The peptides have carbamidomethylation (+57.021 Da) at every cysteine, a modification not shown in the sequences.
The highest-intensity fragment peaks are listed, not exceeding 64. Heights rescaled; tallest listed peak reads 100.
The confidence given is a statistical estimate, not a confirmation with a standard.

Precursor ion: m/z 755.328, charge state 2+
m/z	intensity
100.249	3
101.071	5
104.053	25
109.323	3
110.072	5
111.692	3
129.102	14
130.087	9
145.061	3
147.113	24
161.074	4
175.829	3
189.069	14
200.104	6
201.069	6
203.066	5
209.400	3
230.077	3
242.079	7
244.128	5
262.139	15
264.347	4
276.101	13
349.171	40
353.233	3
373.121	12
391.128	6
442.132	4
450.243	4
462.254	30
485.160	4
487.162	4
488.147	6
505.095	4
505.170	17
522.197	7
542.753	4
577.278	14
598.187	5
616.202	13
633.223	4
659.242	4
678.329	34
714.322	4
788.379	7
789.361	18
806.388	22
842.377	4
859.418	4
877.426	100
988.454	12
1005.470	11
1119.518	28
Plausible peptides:
1) MGSDNQAQTDLSDK (0.99)
Modified residues: none; Calculated mass: 1508.6413 Da; Backbone bonds with an ion: 12 of 13; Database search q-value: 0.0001; Protein: Uncharacterized protein tnxba isoform X1 (tnxba, A0AC58HJB9); Protein's organism: Danio rerio; Order taken from the database: M1-G2
Matched peaks: 101.07 (imm(Q)) | 104.05 (imm(M)) | 129.10 (y1-18) | 130.09 (y1-17) | 145.06 (internal GS) | 147.11 (y1) | 161.07 (a2) | 189.07 (b2) | 200.10 (internal QA) | 203.07 (internal SD) | 230.08 (internal DN) | 244.13 (y2-18) | 262.14 (y2) | 276.10 (b3) | 349.17 (y3) | 373.12 (b4-18) | 391.13 (b4) | 462.25 (y4) | 487.16 (b5-18) | 488.15 (b5-17) | 505.17 (b5) | 577.28 (y5) | 616.20 (b6-17) | 633.22 (b6) | 678.33 (y6) | 788.38 (y7-18) | 789.36 (y7-17) | 806.39 (y7) | 859.42 (y8-18) | 877.43 (y8) | 988.45 (y9-17) | 1005.47 (y9) | 1119.52 (y10)

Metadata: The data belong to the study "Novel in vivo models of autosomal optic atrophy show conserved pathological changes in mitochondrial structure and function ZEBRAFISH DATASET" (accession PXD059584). Species: Danio rerio. Sample details: material: larval heads. The protein sample was treated with trypsin for digestion. Mass spectrometer used: Q Exactive. Note that fragments of known charge are reported as if singly charged.